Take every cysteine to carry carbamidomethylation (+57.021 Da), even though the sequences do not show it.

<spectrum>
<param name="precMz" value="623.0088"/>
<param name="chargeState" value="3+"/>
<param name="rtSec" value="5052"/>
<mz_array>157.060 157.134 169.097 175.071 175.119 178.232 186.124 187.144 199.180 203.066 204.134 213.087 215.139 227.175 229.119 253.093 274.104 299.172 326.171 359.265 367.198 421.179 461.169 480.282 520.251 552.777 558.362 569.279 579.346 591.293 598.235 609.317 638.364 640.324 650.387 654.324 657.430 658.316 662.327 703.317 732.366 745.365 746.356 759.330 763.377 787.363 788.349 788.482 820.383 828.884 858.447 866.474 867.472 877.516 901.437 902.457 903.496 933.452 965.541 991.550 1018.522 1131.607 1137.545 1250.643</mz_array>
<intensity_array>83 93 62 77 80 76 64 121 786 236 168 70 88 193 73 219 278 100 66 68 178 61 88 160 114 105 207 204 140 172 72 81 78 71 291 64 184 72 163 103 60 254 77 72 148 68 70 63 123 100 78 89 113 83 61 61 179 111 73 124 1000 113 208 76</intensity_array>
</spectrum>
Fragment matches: 204.134 y2 | 367.198 y3 | 480.282 y4 | 579.346 y5 | 650.387 y6 | 877.516 y8 | 991.550 y9 | 253.093 b2 | 421.179 b4 | 520.251 b5 | 591.293 b6 | 662.327 b7 | 763.377 b8 | 552.777 b11(2+) | 609.317 b12(2+) | 186.124 y2-H2O | 745.365 b8-H2O | 858.447 b9-H2O | 299.172 internal-NLA
Ranking: {"DHPAVAATLNNLAVLYGK": "99%"}
Chemical formula: C84H135N23O25
Bonds covered: 14 of 17
Observed mass: 1866.005 Da
Order not fixed by the main ion series: D1-H2, P3-A4, G17-K18
Probable second peptide in the scan: LIDDMVAQVLK, charge 2, m/z 622.85; its peaks: 227.175 b2 | 359.265 y3 | 558.362 y5 | 657.430 y6 | 903.496 y8 | 1018.522 y9 | 1131.607 y10

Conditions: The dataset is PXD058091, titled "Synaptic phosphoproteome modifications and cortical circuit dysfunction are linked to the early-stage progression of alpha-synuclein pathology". Derived from Mus musculus. Sample details: strain: C57; material: sensorimotor cortex homogenate; treatment: alpha-synuclein preformed fibrils; time: 3 months post-injection; extract: phosphopeptide enrichment (PolyMAC). Proteolytic enzyme: trypsin. Measured on Orbitrap Fusion Lumos (HCD).